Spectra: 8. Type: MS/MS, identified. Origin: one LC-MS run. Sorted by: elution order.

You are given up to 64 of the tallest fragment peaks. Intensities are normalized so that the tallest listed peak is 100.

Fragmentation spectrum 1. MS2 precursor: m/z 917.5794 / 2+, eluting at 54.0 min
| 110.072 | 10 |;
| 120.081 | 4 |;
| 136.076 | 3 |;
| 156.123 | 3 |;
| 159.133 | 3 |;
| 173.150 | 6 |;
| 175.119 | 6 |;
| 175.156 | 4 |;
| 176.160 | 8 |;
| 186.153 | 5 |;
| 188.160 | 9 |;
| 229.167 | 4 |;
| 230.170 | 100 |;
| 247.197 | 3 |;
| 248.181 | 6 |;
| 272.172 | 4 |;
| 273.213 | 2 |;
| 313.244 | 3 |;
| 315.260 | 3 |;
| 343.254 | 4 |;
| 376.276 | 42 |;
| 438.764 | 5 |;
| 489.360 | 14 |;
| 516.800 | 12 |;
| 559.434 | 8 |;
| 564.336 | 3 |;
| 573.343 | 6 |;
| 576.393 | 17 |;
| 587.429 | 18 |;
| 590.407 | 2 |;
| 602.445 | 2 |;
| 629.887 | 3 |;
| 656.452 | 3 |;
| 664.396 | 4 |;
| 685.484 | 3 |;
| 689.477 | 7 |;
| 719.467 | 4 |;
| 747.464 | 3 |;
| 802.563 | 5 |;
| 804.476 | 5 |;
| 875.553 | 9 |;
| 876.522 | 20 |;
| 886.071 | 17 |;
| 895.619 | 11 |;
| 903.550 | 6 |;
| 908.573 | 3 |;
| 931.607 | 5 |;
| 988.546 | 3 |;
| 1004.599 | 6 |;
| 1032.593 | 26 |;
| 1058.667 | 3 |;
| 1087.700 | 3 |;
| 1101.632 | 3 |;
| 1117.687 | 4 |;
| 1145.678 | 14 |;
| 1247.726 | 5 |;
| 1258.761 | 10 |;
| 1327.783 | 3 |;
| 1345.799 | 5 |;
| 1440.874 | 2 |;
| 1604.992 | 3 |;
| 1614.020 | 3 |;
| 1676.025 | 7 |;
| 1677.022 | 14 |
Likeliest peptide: [+229.1629]-K[+229.1629]C[+57.0215]GVEIISLK[+229.1629] [0.99]
Precursor mass error: +4.2 ppm; Organism: Mus musculus; Precursor neutral mass: 1833.144 Da
Peak annotations:
  376.276 y1
  489.360 y2
  576.393 y3
  689.477 y4
  802.563 y5
  931.607 y6
  1087.700 y8
  1247.726 y9
  587.429 b1
  747.464 b2
  804.476 b3
  903.550 b4
  1032.593 b5
  516.800 b5²⁺
  1145.678 b6
  573.343 b6²⁺
  1258.761 b7
  629.887 b7²⁺
  1345.799 b8
  564.336 b6-H2O²⁺
  1327.783 b8-H2O
  664.396 b8-H2O²⁺
  1440.874 b9-H2O
  559.434 a1
  719.467 a2
  875.553 a4
  1004.599 a5
  1117.687 a6
  908.573 p-H2O²⁺
  230.170 whole tag

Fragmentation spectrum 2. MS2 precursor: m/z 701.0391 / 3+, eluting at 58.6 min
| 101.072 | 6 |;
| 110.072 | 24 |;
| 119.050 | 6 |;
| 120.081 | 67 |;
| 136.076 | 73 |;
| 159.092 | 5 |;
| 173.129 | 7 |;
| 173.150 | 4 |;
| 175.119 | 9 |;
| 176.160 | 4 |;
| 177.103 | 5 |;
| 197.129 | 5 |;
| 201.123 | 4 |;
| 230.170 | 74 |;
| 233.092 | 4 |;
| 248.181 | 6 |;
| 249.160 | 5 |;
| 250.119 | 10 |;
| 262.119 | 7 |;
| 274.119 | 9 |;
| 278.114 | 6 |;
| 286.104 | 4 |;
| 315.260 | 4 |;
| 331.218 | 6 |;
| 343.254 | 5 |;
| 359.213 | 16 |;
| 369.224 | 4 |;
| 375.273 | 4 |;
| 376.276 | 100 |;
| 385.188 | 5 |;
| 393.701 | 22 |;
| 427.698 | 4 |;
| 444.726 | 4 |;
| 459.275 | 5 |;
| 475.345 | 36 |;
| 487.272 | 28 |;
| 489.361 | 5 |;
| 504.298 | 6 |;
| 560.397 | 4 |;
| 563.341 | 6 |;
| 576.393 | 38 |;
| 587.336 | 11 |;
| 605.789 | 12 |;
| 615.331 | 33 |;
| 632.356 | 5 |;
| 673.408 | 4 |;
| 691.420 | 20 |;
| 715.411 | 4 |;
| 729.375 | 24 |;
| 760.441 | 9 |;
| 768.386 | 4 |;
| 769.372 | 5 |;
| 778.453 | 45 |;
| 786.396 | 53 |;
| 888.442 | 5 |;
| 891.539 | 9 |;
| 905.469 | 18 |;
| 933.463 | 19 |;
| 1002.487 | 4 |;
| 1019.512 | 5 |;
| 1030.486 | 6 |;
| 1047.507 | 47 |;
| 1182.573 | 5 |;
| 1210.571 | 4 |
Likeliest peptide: [+229.1629]-EQQNGFNYLSDTVK[+229.1629] [0.99]
Precursor mass error: +2.9 ppm; Precursor neutral mass: 2100.095 Da
Peak annotations:
  376.276 y1
  475.345 y2
  576.393 y3
  691.420 y4
  778.453 y5
  891.539 y6
  359.213 b1
  487.272 b2
  615.331 b3
  729.375 b4
  786.396 b5
  933.463 b6
  1047.507 b7
  1210.571 b8
  673.408 y4-H2O
  760.441 y5-H2O
  768.386 b5-H2O
  769.372 b5-NH3
  1030.486 b7-NH3
  331.218 a1
  459.275 a2
  587.336 a3
  905.469 a6
  1019.512 a7
  1182.573 a8
  173.129 internal LS-CO
  201.123 internal LS
  250.119 internal NY-CO
  262.119 internal FN
  278.114 internal NY
  101.072 imm. Q
  120.081 imm. F
  136.076 imm. Y
  230.170 whole tag

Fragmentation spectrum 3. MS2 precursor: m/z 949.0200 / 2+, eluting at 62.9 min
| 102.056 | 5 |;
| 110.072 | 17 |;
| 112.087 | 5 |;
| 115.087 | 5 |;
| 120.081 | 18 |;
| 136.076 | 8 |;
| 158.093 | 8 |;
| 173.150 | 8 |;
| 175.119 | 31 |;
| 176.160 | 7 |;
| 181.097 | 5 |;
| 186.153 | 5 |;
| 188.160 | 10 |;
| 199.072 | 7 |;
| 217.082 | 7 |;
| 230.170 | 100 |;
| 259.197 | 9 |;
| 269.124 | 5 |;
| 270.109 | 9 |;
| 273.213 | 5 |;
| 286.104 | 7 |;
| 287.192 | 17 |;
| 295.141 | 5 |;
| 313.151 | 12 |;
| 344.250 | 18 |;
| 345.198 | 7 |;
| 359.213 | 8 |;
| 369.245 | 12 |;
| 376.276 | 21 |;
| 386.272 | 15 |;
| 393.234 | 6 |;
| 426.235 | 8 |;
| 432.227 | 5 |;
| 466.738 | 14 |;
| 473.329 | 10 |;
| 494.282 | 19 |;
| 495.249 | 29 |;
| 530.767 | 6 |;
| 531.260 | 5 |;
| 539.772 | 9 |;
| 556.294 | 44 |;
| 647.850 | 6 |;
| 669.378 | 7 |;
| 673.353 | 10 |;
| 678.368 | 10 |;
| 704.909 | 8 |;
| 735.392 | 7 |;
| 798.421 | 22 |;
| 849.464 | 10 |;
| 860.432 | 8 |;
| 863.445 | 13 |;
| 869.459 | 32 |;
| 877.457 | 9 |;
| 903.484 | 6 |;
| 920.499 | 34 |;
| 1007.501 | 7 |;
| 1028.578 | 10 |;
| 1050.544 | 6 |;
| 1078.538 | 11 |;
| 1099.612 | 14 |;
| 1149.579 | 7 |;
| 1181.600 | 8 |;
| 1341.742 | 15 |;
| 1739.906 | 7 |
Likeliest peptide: [+229.1629]-GPGDLEAPTNLVISER [0.90]
Precursor mass error: +5.2 ppm; Organism: Mus musculus; Precursor neutral mass: 1896.025 Da
Peak annotations:
  175.119 y1
  1028.578 y9
  1099.612 y10
  1341.742 y12
  287.192 b1
  556.294 b4
  669.378 b5
  798.421 b6
  869.459 b7
  1181.600 b10
  158.093 y1-NH3
  259.197 a1
  270.109 internal PGD
  295.141 internal PTN-H2O
  313.151 internal PTN
  426.235 internal PTNL
  102.056 imm. E
  112.087 imm. R-NH3
  230.170 whole tag

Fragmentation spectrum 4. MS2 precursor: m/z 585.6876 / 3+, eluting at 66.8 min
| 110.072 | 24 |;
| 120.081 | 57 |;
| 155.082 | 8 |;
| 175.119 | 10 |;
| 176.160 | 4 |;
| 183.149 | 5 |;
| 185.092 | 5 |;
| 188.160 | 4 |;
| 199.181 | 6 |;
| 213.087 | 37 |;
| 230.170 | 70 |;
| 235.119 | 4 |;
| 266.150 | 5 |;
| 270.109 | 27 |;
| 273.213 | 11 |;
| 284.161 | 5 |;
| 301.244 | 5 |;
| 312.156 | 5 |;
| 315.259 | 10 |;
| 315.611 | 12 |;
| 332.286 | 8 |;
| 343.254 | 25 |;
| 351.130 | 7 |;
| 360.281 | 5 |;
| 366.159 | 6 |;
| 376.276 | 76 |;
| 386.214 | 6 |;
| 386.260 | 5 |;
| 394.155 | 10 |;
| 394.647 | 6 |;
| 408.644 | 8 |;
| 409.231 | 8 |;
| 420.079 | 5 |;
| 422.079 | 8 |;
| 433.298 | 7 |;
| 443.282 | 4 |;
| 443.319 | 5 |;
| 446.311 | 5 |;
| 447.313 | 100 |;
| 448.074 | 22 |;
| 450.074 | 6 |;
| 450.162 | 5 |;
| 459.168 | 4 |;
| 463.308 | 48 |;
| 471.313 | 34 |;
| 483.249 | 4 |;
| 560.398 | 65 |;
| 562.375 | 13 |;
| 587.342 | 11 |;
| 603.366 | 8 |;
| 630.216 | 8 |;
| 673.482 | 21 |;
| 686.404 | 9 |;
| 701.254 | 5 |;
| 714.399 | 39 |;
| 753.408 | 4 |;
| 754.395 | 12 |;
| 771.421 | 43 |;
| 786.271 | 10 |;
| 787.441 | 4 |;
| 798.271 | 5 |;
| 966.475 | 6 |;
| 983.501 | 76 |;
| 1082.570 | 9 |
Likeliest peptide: [+229.1629]-LQDQGPDVLLAK[+229.1629] [0.99]
Precursor mass error: +3.8 ppm; Organism: Mus musculus; Precursor neutral mass: 1754.041 Da
Peak annotations:
  376.276 y1
  447.313 y2
  560.398 y3
  673.482 y4
  343.254 b1
  471.313 b2
  714.399 b4
  771.421 b5
  983.501 b7
  1082.570 b8
  753.408 b5-H2O
  754.395 b5-NH3
  966.475 b7-NH3
  315.259 a1
  443.319 a2
  686.404 a4
  155.082 internal GP
  185.092 internal PD-CO
  213.087 internal PD
  270.109 internal GPD
  312.156 internal PDV
  230.170 whole tag

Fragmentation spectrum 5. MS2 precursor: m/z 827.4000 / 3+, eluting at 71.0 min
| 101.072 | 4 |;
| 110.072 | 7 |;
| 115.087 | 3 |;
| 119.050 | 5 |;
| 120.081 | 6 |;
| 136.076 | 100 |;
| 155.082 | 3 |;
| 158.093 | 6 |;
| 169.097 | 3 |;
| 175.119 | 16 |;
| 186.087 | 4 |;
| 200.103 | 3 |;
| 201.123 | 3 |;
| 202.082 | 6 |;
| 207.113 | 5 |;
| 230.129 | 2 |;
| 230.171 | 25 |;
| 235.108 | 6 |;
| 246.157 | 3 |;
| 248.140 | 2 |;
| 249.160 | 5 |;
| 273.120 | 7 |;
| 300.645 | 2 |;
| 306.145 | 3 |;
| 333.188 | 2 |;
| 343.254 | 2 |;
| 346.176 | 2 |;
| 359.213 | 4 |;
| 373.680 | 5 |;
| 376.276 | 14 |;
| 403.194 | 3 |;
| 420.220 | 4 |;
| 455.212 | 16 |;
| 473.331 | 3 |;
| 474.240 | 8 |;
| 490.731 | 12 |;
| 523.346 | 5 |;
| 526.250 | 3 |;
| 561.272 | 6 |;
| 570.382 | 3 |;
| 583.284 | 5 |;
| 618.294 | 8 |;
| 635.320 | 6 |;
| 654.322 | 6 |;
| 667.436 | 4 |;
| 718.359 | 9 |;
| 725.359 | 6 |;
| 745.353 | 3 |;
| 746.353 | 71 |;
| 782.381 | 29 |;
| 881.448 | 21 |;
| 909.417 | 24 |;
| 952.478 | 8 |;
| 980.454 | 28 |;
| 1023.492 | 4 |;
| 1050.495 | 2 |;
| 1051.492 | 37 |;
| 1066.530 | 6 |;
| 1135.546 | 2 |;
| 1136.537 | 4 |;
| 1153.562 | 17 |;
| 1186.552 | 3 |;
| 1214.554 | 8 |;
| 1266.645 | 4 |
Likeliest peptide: [+229.1629]-EDSGQYAAYISNAVGAAYSSAR [0.90]
Precursor mass error: -1.5 ppm; Organism: Mus musculus; Precursor neutral mass: 2479.178 Da
Peak annotations:
  175.119 y1
  246.157 y2
  333.188 y3
  420.220 y4
  583.284 y5
  654.322 y6
  725.359 y7
  782.381 y8
  881.448 y9
  952.478 y10
  1066.530 y11
  1153.562 y12
  1266.645 y13
  359.213 b1
  474.240 b2
  561.272 b3
  618.294 b4
  746.353 b5
  909.417 b6
  980.454 b7
  1051.492 b8
  1214.554 b9
  158.093 y1-NH3
  403.194 y4-NH3
  1135.546 y12-H2O
  1136.537 y12-NH3
  718.359 a5
  1023.492 a8
  1186.552 a9
  186.087 internal GQ
  200.103 internal GAA
  201.123 internal IS
  202.082 internal SN
  207.113 internal YA-CO
  235.108 internal YA
  273.120 internal SGQ
  306.145 internal YAA
  101.072 imm. Q
  136.076 imm. Y
  230.171 whole tag

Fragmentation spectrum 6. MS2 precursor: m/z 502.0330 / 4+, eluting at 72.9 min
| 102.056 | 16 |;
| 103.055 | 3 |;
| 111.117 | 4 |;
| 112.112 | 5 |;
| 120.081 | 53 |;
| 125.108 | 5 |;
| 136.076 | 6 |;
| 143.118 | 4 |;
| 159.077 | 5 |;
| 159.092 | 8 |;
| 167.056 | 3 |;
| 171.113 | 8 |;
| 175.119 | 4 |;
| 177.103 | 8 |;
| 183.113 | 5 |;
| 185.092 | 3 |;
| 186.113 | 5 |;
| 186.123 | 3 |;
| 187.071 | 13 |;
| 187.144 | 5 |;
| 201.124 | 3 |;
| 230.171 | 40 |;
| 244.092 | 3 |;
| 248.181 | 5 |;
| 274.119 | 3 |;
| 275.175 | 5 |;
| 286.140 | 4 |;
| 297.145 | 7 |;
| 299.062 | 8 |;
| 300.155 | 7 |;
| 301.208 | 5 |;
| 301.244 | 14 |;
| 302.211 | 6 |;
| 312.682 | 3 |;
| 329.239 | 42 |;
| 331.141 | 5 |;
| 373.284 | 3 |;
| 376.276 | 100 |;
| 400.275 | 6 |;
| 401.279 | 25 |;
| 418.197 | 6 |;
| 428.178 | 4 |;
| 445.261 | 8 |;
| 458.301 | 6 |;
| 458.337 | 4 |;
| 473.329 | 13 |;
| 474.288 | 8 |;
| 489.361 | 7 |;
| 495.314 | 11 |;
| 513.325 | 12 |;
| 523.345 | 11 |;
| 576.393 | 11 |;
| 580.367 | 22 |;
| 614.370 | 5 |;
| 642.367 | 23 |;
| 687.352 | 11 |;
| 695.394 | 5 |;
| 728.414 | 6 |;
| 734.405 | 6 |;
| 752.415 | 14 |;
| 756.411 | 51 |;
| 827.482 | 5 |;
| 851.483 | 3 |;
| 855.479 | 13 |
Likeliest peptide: [+229.1629]-VPSENVLGEVGDGFK[+229.1629] [0.99]
Precursor mass error: +4.8 ppm; Organism: Mus musculus; Precursor neutral mass: 2004.103 Da
Peak annotations:
  376.276 y1
  523.345 y2
  580.367 y3
  695.394 y4
  752.415 y5
  851.483 y6
  329.239 b1
  513.325 b3
  642.367 b4
  756.411 b5
  855.479 b6
  734.405 y5-H2O
  495.314 b3-H2O
  301.244 a1
  614.370 a4
  728.414 a5
  827.482 a6
  143.118 internal LG-CO
  159.077 internal GE-CO
  171.113 internal LG
  185.092 internal PS
  187.071 internal GE
  244.092 internal EN
  286.140 internal GEV
  300.155 internal LGE
  428.178 internal PSEN
  102.056 imm. E
  120.081 imm. F
  230.171 whole tag

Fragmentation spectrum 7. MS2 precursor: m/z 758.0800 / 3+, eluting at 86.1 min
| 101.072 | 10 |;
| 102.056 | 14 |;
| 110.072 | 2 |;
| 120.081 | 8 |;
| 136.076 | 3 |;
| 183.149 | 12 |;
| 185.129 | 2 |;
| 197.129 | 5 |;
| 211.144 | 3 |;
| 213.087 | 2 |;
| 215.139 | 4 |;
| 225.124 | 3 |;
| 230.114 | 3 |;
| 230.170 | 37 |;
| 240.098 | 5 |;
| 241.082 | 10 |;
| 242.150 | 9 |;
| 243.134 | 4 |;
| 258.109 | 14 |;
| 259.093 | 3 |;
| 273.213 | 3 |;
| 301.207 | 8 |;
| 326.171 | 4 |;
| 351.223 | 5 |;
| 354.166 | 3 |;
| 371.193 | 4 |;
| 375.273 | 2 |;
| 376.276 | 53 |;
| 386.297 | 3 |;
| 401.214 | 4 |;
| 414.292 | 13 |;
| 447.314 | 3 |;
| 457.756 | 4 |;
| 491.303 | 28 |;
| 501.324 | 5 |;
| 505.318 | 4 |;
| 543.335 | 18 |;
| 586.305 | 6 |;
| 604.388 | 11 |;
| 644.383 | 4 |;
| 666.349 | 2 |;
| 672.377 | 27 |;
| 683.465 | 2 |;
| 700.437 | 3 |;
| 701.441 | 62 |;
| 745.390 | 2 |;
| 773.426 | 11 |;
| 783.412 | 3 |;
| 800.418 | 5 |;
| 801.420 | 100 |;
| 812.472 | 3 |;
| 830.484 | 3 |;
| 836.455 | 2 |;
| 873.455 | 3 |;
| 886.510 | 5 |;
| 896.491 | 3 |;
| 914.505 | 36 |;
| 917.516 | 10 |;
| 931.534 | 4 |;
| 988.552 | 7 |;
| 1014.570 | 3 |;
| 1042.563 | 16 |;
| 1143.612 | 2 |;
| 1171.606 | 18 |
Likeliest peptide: [+229.1629]-AIEEELQEIASEPIDK[+229.1629] [0.90]
Precursor mass error: -3.1 ppm; Organism: Mus musculus; Precursor neutral mass: 2271.218 Da
Peak annotations:
  376.276 y1
  491.303 y2
  604.388 y3
  701.441 y4
  351.223 y4²⁺
  830.484 y5
  917.516 y6
  988.552 y7
  301.207 b1
  414.292 b2
  543.335 b3
  672.377 b4
  801.420 b5
  914.505 b6
  1042.563 b7
  1171.606 b8
  812.472 y5-H2O
  783.412 b5-H2O
  896.491 b6-H2O
  273.213 a1
  386.297 a2
  644.383 a4
  773.426 a5
  886.510 a6
  1014.570 a7
  1143.612 a8
  183.149 internal PI-CO
  185.129 internal IA
  211.144 internal PI
  215.139 internal IE-CO
  225.124 internal IE-H2O
  230.114 internal QE-CO
  240.098 internal QE-H2O
  241.082 internal EE-H2O
  242.150 internal LQ
  243.134 internal IE
  258.109 internal QE
  259.093 internal EE
  326.171 internal PID
  371.193 internal ELQ
  101.072 imm. Q
  102.056 imm. E
  230.170 whole tag

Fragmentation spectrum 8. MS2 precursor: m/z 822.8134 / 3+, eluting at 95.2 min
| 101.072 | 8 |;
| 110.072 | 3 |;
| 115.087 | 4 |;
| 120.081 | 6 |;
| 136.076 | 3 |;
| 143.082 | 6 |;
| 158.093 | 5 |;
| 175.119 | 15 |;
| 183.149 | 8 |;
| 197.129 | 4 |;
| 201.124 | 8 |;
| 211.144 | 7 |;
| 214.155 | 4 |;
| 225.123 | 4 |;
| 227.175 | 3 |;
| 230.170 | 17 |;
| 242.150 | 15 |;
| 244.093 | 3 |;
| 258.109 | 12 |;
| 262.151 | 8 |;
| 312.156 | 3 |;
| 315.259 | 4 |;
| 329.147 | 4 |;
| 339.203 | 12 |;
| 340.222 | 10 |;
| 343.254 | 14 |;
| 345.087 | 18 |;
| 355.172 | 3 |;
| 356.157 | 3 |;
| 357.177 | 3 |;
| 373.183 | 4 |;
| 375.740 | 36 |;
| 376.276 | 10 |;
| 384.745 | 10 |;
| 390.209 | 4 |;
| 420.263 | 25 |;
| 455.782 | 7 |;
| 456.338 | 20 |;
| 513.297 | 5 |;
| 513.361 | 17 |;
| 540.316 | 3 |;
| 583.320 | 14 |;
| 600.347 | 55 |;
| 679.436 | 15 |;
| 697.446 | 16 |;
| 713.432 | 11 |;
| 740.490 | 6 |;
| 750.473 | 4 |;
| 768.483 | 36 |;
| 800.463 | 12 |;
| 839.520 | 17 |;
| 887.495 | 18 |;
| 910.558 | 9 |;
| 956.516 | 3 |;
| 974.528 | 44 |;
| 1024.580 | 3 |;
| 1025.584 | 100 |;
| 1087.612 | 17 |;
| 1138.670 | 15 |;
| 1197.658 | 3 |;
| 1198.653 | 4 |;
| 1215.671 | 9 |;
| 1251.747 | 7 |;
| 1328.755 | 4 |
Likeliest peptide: [+229.1629]-LLGPSAAADILQLSSSLPLQSR [0.99]
Precursor mass error: +5.2 ppm; Organism: Mus musculus; Precursor neutral mass: 2465.418 Da
Peak annotations:
  175.119 y1
  262.151 y2
  390.209 y3
  600.347 y5
  713.432 y6
  800.463 y7
  887.495 y8
  974.528 y9
  1087.612 y10
  1215.671 y11
  1328.755 y12
  343.254 b1
  456.338 b2
  513.361 b3
  697.446 b5
  768.483 b6
  839.520 b7
  910.558 b8
  1025.584 b9
  1138.670 b10
  1251.747 b11
  158.093 y1-NH3
  373.183 y3-NH3
  583.320 y5-NH3
  956.516 y9-H2O
  1197.658 y11-H2O
  1198.653 y11-NH3
  679.436 b5-H2O
  750.473 b6-H2O
  315.259 a1
  740.490 a6
  115.087 internal AA-CO
  143.082 internal AA
  183.149 internal LP-CO
  201.124 internal LS
  211.144 internal LP
  214.155 internal LQ-CO
  227.175 internal IL
  242.150 internal LQ
  258.109 internal AAD
  329.147 internal AAAD
  339.203 internal PLQ
  101.072 imm. Q
  230.170 whole tag

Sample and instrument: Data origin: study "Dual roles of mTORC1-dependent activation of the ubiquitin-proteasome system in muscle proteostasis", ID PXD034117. Source species: Mus musculus. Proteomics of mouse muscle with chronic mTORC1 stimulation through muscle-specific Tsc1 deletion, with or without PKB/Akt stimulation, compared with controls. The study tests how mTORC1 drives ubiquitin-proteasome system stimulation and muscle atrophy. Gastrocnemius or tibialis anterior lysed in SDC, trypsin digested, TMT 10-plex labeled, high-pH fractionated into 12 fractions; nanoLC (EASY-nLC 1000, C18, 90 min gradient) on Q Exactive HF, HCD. Sample conditions: material: skeletal muscle. Protein cleavage by trypsin. Spectra from Q Exactive HF.